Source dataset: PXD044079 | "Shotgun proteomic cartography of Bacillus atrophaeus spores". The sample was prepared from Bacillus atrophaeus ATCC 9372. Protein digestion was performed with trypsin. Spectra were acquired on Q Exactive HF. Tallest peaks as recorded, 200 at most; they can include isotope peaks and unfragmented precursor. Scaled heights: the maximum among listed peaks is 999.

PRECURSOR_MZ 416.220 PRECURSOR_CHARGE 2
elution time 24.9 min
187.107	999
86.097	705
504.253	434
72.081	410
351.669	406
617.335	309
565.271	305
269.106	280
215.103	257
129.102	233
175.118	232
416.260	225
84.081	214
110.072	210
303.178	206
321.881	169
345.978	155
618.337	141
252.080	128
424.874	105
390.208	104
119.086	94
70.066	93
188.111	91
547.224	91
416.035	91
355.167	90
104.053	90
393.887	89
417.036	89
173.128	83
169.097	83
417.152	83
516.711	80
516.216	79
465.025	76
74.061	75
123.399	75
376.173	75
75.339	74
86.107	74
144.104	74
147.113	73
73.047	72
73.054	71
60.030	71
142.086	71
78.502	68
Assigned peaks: 175.118 [y1 +R], 390.208 [y3 +QS], 504.253 [y4 +N], 617.335 [y5 +I], 215.103 [b2 +DV], 187.107 [a2], 72.081 [imm. V], 86.097 [imm. L/I], 188.111 [a2+i], 618.337 [y5+i]
Plausible peptides:
#1 DVINQSR (98%)
Chemical formula: C33H58N12O13
Calculated mass: 830.4246 Da
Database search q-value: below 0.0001
Species: Bacillus atrophaeus
Order not shown by the fragments: D1-V2, Q5-S6